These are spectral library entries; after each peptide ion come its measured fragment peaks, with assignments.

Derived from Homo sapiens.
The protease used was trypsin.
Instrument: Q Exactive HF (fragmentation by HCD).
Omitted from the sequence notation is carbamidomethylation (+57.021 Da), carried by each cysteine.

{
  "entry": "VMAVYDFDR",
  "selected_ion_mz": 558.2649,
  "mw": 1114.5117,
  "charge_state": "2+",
  "msms": [[110.072, 363], [110.097, 102], [120.081, 425, "imm. F"], [129.110, 1000], [136.076, 338, "imm. Y"], [141.102, 118], [143.118, 180], [155.118, 962], [156.077, 188], [158.093, 95, "y1-NH3"], [159.092, 108], [160.152, 113], [169.097, 180], [173.129, 352], [175.119, 836, "y1"], [185.165, 97], [191.159, 92], [201.123, 255], [203.121, 813, "a2"], [231.116, 575, "b2"], [259.075, 101], [302.154, 290, "b3"], [329.194, 92], [437.214, 426, "y3"], [466.250, 167], [532.324, 324], [552.241, 131, "y4"], [619.362, 96], [627.355, 205], [704.355, 138], [715.299, 483, "y5"], [731.405, 152], [741.424, 156], [814.378, 292, "y6"], [815.370, 110], [830.475, 221], [832.469, 96], [885.409, 928, "y7"], [946.555, 93], [1016.447, 135, "y8"]]
}
Reliability: near certain, 99%

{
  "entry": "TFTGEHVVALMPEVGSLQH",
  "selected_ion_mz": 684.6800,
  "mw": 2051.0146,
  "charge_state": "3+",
  "msms": [[110.072, 398, "imm. H"], [120.081, 512, "imm. F"], [129.110, 1000], [130.065, 229], [136.076, 126], [156.077, 539, "y1"], [159.092, 415], [175.119, 389], [199.107, 296, "int. PE-CO"], [221.127, 218, "a2"], [227.103, 567, "int. PE"], [249.124, 174, "b2"], [267.109, 170, "y2-NH3"], [277.119, 113], [326.172, 157, "int. PEV"], [334.163, 209], [371.240, 555], [433.229, 159], [433.721, 359, "y8++"], [541.275, 347, "y5"], [544.365, 326], [606.359, 189], [640.341, 371, "y6"], [673.290, 175, "b6"], [693.378, 132], [694.359, 134], [711.364, 130], [717.491, 267], [769.382, 167, "y7"], [772.361, 334, "b7"], [840.515, 130], [845.558, 230], [866.437, 720, "y8"], [871.432, 253, "b8"], [880.467, 118], [942.466, 631, "b9"], [960.575, 475], [1055.550, 513, "b10"], [1073.662, 365], [1186.589, 136, "b11"]]
}
Reliability: near certain, 99%

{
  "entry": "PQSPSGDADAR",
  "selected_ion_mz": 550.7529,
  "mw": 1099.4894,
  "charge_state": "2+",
  "msms": [[110.072, 246], [115.087, 254], [129.110, 1000], [146.137, 178], [175.119, 567, "y1"], [179.091, 184], [197.101, 101], [198.124, 217, "a2"], [216.098, 123, "int. QS"], [217.174, 709], [224.150, 137], [224.172, 129], [226.119, 622, "b2"], [245.169, 217], [246.156, 711, "y2"], [274.186, 102], [313.150, 292, "b3"], [417.045, 120], [432.220, 215, "y4"], [447.226, 119], [486.262, 106], [520.747, 152], [521.240, 109], [541.752, 137, "precursor-H2O++"], [542.253, 187], [555.298, 179], [604.276, 107, "y6"], [654.370, 219], [691.298, 122, "y7"], [769.390, 124], [788.349, 495, "y8"], [838.414, 228], [856.431, 427], [857.422, 158], [875.386, 704, "y9"], [909.455, 223], [927.453, 256], [954.742, 95], [986.411, 115, "y10-NH3"], [1003.435, 102, "y10"]]
}
Reliability: near certain, 99%

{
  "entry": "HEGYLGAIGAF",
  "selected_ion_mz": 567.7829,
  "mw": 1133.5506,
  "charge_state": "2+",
  "msms": [[110.072, 404, "imm. H"], [115.087, 66], [120.081, 1000, "imm. F"], [129.066, 89, "int. GA"], [129.110, 760], [130.050, 88], [136.075, 294, "imm. Y"], [147.076, 109], [156.077, 176], [159.092, 101], [165.054, 64], [166.086, 813, "y1"], [169.134, 69], [171.112, 113, "int. LG"], [175.119, 212], [197.129, 90], [199.180, 410], [201.123, 66], [223.064, 83], [226.119, 166], [227.175, 462], [237.123, 119, "y2"], [242.150, 81, "int. LGA"], [267.109, 89, "b2"], [276.102, 65], [301.748, 83], [304.165, 73], [342.156, 110], [422.238, 91], [487.191, 68, "b4"], [495.327, 99], [523.321, 82], [600.275, 174, "b5"], [657.297, 244, "b6"], [700.341, 136, "a7"], [728.333, 778, "b7"], [796.395, 171], [841.420, 84, "b8"], [898.442, 173, "b9"], [969.486, 92, "b10"]]
}
Reliability: near certain, 99%

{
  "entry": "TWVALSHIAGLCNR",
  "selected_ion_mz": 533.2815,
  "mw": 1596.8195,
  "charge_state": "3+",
  "msms": [[110.072, 361, "imm. H"], [120.081, 808], [129.066, 346, "int. AG"], [129.110, 458], [130.065, 218], [132.081, 368], [159.092, 365, "imm. W"], [170.060, 94], [171.113, 130, "int. VA"], [175.119, 245, "y1"], [187.087, 349], [191.118, 144], [197.105, 78], [223.155, 118, "int. HI-CO"], [225.098, 258, "y3++"], [251.150, 97, "int. HI"], [260.139, 748, "a2"], [288.134, 517, "b2"], [338.183, 168, "int. LSH"], [355.200, 101], [399.208, 100], [409.219, 116, "int. ALSH"], [470.742, 132, "y8++"], [480.295, 78], [508.289, 123], [514.259, 91, "y9++"], [522.303, 78], [572.331, 127], [606.317, 112, "y11++"], [619.298, 324, "y5"], [655.851, 143, "y12++"], [690.334, 1000, "y6"], [709.391, 114], [764.454, 100], [803.419, 525, "y7"], [822.469, 81], [865.498, 91], [940.482, 141, "y8"], [1027.513, 166, "y9"], [1028.502, 85]]
}
Reliability: near certain, 99%